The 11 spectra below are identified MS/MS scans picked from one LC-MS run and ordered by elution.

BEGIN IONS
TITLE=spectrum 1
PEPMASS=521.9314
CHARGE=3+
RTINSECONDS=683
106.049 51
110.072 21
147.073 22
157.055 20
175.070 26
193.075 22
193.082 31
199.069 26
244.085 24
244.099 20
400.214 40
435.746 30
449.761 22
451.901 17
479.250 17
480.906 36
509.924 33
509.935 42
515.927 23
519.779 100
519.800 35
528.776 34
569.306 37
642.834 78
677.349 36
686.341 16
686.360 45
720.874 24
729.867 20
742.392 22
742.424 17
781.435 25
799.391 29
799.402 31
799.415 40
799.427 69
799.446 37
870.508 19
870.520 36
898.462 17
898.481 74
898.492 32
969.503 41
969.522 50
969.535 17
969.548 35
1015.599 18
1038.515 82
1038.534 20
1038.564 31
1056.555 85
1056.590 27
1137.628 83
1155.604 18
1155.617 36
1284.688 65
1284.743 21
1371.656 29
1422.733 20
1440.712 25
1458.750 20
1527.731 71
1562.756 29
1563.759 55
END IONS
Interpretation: LRHTFSGVASVESSS [99%]
PTMs: none
Error: +2.2 ppm
Cleavages seen: 9 of 14
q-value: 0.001
Species: Bos taurus
Peak annotations:
519.779  b10-H2O^2
1056.555  b10
1137.628  b11-H2O
642.834  b12^2
1284.688  b12
1563.759  parent
106.049  y1
969.522  b9
686.360  b13^2
400.214  b7^2
799.415  b7
569.306  b11-H2O^2
677.349  b13-H2O^2
1155.617  b11
528.776  b10^2
898.492  b8
193.082  y2
1371.656  b13
175.070  y2-H2O
1440.712  b14-H2O
720.874  b14-H2O^2
515.927  parent-H2O^3
449.761  b8^2
742.392  b6
110.072  H immonium
729.867  b14^2
1038.534  b10-H2O
1458.750  b14

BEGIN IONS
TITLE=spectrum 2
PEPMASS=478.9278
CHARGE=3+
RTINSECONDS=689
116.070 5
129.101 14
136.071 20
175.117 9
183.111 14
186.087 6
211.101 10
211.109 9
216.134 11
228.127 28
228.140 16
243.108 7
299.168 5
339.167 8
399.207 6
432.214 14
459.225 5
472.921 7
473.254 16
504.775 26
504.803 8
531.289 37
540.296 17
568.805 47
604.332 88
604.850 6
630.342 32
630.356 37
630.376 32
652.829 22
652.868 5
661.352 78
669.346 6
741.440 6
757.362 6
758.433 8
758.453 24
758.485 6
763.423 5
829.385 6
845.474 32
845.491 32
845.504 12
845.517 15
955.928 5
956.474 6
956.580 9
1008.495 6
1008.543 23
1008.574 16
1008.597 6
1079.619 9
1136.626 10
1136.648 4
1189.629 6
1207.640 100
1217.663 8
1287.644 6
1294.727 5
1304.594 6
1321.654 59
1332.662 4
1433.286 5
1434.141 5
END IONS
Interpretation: LNAGAYSKVVQER [99%]
PTMs: none
Error: -0.8 ppm
Cleavages seen: 11 of 12
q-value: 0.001
Species: Homo sapiens
Peak annotations:
1207.640  y11
604.332  y11^2
661.352  y12^2
1321.654  y12
568.805  y10^2
531.289  y4
630.356  y5
845.491  y7
504.775  y8^2
758.453  y6
1008.543  y8
652.829  y12-NH3^2
540.296  y9^2
473.254  parent-NH3^3
228.140  b2
432.214  y3
216.134  SK internal
1136.626  y10
175.117  y1
211.109  b2-NH3
1079.619  y9
339.167  b4-NH3
472.921  parent-H2O^3
243.108  NAG internal
741.440  y6-NH3
1189.629  y11-H2O
186.087  NA internal
299.168  b3

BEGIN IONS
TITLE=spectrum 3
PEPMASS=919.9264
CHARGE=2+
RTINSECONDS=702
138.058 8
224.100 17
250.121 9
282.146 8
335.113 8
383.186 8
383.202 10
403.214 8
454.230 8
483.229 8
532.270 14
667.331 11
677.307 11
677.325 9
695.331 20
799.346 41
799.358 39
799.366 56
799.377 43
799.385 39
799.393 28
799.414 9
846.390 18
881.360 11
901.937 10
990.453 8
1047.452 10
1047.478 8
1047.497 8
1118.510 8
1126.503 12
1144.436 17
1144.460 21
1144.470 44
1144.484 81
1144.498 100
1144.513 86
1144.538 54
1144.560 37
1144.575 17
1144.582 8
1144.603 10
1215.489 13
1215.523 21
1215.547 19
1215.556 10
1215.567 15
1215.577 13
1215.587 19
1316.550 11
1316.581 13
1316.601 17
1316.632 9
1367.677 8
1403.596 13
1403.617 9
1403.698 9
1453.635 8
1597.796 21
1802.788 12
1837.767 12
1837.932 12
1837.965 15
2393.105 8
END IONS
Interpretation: GPSPPSTAPGGSGAGEERMP [99%]
PTMs: none
Error: +6.4 ppm
Cleavages seen: 10 of 19
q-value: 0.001
Species: Homo sapiens
Peak annotations:
1144.498  y12
799.366  y17^2
695.331  b8
1215.547  y13
846.390  y8
224.100  b3-H2O
532.270  y4
1316.581  y14
1126.503  y12-H2O
667.331  a8
1047.452  y11
1403.617  y15
677.325  b8-H2O
454.230  PPSTA internal
403.214  y3
990.453  y10
282.146  PSP internal
383.186  PPST internal

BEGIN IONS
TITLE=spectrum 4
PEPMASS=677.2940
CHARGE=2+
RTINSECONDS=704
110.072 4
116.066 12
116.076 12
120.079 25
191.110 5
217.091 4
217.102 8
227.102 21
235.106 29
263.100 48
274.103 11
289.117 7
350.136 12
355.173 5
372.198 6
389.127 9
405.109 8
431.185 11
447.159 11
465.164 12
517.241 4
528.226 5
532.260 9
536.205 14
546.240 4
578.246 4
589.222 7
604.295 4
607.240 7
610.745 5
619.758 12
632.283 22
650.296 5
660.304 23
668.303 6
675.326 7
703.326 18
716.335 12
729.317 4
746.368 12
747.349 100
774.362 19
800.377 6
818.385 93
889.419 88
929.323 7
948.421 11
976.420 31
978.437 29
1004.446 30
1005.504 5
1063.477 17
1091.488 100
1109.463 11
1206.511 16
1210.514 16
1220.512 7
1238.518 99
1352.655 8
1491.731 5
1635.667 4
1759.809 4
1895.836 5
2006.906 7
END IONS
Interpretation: FDSDAASQRMEP [99%]
PTMs: none
Error: +5.0 ppm
Cleavages seen: 11 of 11
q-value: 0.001
Species: Homo sapiens
Peak annotations:
747.349  y6
1091.488  y10
1238.518  b11
818.385  y7
889.419  y8
263.100  b2
1004.446  y9
235.106  a2
978.437  b9
120.079  F immonium
660.304  y5
227.102  y2-H2O
1206.511  y11
1210.514  a11
536.205  b5
465.164  b4
619.758  b11^2
350.136  b3
447.159  b4-H2O
1109.463  b10
274.103  SDA internal
532.260  y4
389.127  DSDA internal
589.222  b6-H2O
1220.512  b11-H2O
607.240  b6
668.303  parent-H2O^2
800.377  y7-H2O
372.198  SQR internal
610.745  b11-H2O^2
729.317  y6-H2O
546.240  y10^2

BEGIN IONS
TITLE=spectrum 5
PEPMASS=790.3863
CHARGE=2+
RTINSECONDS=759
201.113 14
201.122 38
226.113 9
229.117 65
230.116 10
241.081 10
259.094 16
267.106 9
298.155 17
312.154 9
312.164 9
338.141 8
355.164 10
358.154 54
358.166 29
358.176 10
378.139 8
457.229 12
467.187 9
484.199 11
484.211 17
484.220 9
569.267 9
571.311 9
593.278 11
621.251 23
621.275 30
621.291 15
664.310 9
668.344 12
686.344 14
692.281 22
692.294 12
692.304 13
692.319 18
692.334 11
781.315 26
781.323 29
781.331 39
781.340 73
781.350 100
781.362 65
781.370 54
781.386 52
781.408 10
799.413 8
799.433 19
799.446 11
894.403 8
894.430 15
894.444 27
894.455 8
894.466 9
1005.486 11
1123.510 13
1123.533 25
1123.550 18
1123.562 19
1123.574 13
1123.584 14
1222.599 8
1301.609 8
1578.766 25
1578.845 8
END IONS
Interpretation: VEEVTQIPQEEHAA [90%]
PTMs: none
Error: +3.5 ppm
Cleavages seen: 6 of 13
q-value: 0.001
Species: Homo sapiens
Peak annotations:
781.350  y7
229.117  b2
781.386  parent-H2O^2
201.122  a2
358.166  b3
1123.533  y10
298.155  y3
894.430  y8
686.344  b6
457.229  b4
692.294  PQEEHA internal
484.199  PQEE internal
1005.486  y9-NH3
230.116  b2 iso1
781.408  b7-H2O
355.164  PQE internal
467.187  EEHA internal
338.141  EHA internal
1222.599  y11
799.413  b7

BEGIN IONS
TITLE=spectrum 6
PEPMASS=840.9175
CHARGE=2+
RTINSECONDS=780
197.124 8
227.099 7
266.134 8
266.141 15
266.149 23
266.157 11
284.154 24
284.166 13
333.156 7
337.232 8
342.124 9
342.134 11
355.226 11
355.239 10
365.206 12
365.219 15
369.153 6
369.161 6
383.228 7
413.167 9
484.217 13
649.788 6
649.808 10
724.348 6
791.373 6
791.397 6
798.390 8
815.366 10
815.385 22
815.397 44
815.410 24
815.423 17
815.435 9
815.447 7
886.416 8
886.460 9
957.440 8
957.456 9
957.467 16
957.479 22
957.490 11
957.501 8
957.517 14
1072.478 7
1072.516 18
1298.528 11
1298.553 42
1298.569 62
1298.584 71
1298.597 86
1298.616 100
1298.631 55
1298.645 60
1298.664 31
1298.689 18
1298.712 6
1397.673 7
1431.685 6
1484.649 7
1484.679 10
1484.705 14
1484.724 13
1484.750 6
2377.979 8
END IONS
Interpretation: VPSVPEDAAPASRDGGGV [90%]
PTMs: none
Error: +5.3 ppm
Cleavages seen: 8 of 17
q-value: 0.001
Species: Homo sapiens
Peak annotations:
1298.597  y14
815.397  y9
266.149  b3-H2O
957.479  y11
1072.516  y12
365.219  b4-H2O
1484.705  y16
284.166  b3
342.134  PED internal
355.239  a4
649.808  y14^2
413.167  PEDA internal
886.416  y10
798.390  y9-NH3
197.124  b2
383.228  b4
1397.673  y15
1431.685  b15-H2O
791.373  y17^2
724.348  b7

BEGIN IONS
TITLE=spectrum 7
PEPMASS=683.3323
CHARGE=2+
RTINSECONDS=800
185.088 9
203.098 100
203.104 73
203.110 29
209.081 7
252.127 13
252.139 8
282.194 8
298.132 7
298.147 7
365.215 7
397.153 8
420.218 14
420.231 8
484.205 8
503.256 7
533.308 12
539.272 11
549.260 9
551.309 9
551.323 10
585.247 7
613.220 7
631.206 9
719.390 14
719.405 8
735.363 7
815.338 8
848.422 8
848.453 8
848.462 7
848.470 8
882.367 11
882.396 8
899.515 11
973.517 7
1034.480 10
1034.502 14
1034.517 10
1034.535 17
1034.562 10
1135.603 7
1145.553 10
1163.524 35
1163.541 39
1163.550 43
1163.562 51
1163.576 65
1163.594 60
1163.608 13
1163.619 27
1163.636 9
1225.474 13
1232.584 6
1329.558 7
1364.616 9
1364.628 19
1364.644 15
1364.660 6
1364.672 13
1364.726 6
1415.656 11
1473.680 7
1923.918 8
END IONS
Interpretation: LPAPATPAEGEEPS [90%]
PTMs: none
Error: +3.0 ppm
Cleavages seen: 5 of 13
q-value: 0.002
Species: Homo sapiens
Peak annotations:
203.104  y2
1163.562  b12
533.308  b6-H2O
1145.553  b12-H2O
551.323  b6
1034.517  b11
185.088  y2-H2O
848.453  b9
815.338  y8
719.405  b8

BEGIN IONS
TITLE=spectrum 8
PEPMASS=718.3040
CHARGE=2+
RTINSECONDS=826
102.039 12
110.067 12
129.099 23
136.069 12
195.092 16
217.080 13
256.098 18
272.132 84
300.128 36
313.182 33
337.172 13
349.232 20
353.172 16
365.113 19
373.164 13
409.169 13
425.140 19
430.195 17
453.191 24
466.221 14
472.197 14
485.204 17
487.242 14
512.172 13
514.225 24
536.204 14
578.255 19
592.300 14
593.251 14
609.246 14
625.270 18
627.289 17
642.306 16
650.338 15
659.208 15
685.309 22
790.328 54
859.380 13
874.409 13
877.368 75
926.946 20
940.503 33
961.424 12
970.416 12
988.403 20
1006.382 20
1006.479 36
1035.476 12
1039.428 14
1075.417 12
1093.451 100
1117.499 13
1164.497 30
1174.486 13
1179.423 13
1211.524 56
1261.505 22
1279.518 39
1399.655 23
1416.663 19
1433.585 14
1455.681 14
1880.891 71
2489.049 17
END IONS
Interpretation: GVDASESFEDVGHS [99%]
PTMs: none
Error: +2.5 ppm
Cleavages seen: 8 of 13
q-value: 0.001
Species: Homo sapiens
Peak annotations:
1093.451  y10
272.132  b3
877.368  y8
790.328  y7
1279.518  y12
300.128  y3
1164.497  y11
514.225  y5
129.099  a2
1261.505  y12-H2O
1006.382  y9
988.403  y9-H2O
625.270  y6-H2O
430.195  b5
859.380  y8-H2O
1075.417  y10-H2O

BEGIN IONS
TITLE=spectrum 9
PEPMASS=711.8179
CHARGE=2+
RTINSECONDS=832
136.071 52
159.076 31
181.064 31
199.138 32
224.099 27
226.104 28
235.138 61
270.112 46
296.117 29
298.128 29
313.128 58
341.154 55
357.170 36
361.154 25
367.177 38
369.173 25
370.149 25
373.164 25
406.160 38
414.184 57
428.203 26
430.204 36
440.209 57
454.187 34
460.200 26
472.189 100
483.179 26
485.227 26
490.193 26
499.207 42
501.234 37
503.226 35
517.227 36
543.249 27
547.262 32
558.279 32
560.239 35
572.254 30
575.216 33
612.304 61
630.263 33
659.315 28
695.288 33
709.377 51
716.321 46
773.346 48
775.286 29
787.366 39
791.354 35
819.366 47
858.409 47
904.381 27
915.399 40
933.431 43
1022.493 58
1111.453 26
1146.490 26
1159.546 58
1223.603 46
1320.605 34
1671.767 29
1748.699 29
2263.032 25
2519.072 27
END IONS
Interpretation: ESAAMAASANIENSG [90%]
PTMs: none
Error: +8.4 ppm
Cleavages seen: 5 of 14
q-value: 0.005
Species: Homo sapiens
Peak annotations:
472.189  b5-H2O
341.154  b4-H2O
773.346  y8-H2O
270.112  b3-H2O
933.431  y10
915.399  y10-H2O
406.160  y4
501.234  y5-H2O
791.354  y8
904.381  b10
490.193  b5
1146.490  b12
361.154  SAAM internal

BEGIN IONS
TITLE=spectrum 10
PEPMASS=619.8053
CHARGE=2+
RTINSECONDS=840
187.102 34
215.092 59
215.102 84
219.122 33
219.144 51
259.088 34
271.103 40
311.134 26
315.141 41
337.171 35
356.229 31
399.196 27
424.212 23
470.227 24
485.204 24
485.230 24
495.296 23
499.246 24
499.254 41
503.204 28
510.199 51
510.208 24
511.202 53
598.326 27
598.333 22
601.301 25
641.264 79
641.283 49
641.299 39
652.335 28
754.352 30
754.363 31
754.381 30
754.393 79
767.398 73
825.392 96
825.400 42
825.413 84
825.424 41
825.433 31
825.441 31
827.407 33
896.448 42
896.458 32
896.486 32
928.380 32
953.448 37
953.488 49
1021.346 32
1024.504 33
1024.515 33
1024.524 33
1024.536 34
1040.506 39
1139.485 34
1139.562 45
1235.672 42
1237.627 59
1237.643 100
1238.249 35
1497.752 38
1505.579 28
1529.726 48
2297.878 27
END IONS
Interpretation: VDAGAALIQEDH [99%]
PTMs: none
Error: +1.7 ppm
Cleavages seen: 8 of 11
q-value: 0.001
Species: Homo sapiens
Peak annotations:
215.102  b2
825.413  y7
510.199  y4-H2O
953.488  y9
641.283  y5
1139.562  y11
896.448  y8
271.103  y2
187.102  a2
1024.504  y10
754.381  y6
598.326  b7
485.230  b6

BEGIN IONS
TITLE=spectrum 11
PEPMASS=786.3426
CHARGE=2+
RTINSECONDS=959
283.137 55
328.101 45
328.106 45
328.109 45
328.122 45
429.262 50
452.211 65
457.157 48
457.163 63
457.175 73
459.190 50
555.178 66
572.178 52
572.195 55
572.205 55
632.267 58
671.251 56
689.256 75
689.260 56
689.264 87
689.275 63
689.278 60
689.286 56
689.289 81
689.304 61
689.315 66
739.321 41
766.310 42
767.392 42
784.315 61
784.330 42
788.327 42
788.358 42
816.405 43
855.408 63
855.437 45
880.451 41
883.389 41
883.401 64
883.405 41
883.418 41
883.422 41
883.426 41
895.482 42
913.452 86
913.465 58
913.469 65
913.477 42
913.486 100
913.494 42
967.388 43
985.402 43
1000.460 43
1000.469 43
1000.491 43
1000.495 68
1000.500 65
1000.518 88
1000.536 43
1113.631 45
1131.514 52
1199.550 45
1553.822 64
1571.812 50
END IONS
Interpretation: LPDDEDVVGPGQESD [90%]
PTMs: none
Error: +4.6 ppm
Cleavages seen: 4 of 14
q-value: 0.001
Species: Homo sapiens
Peak annotations:
855.408  a8
689.275  y7
632.267  y6
671.251  y7-H2O
1131.514  y11
985.402  y10-NH3
788.327  y8
766.310  b7-H2O
784.330  b7
883.405  b8

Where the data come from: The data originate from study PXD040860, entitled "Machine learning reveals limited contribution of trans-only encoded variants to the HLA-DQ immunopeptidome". Origin (species): Homo sapiens. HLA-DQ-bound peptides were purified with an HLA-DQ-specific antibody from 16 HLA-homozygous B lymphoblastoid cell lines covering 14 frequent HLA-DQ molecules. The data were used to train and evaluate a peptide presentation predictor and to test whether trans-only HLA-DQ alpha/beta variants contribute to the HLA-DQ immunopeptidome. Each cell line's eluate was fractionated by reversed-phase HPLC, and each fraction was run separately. Sample conditions: run type: fraction series; strain: IHW09031; material: HLA-homozygous B lymphoblastoid cells; medium: RPMI with 15% fetal bovine serum and sodium pyruvate; extract: HLA-DQ-bound peptides (SPVL3 antibody affinity eluate); fraction: RP-HPLC fraction 18. Protease digestion: not performed. Mass spectrometer: TripleTOF 5600.